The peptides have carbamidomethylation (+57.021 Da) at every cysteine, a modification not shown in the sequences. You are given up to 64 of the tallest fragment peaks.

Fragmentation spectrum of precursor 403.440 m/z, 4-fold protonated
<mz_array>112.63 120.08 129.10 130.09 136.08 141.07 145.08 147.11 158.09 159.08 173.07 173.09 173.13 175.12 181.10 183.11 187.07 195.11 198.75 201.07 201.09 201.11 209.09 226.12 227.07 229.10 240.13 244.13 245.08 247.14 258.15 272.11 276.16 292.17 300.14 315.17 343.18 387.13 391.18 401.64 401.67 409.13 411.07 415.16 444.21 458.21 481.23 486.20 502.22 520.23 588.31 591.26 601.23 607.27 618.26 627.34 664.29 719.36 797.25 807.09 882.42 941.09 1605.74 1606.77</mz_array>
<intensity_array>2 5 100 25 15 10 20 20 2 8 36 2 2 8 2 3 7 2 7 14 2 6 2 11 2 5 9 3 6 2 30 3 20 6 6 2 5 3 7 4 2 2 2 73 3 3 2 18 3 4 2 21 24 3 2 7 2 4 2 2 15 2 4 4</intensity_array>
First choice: M(+15.99)VAD(-18.01)ADKYKAEDEK
Match probability: 0.40
Alternatives: M(+15.99)VADAD(-18.01)KYKAEDEK [0.10]; anything else [0.50]
Labelled peaks, assuming the first:
  129.10 y1-H2O
  415.16 b4
  258.15 y2-H2O
  130.09 y1-NH3
  601.23 b6
  591.26 y5
  147.11 y1
  276.16 y2
  486.20 b5
  136.08 Y immonium
  882.42 y7
  159.08 internal AD-CO
  391.18 y3
  187.07 internal AD
  245.08 internal ED
  292.17 internal KY
  300.14 b3-H2O
  229.10 b2-H2O
  520.23 y4
  719.36 y6
  244.13 internal DK
  183.11 b2-CH4SO
  502.22 y4-H2O
  444.21 internal KAED
  458.21 a5
  201.09 internal AE
  315.17 internal ADK
  173.09 internal AE-CO
  227.07 internal ED-H2O

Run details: Origin (species): Schistosoma mansoni. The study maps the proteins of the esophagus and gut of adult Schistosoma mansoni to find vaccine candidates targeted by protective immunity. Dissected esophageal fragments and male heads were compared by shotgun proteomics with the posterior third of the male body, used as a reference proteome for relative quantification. Sample conditions: material: esophageal fragment; time: adult, 45 days after mouse infection. Proteolysis: trypsin.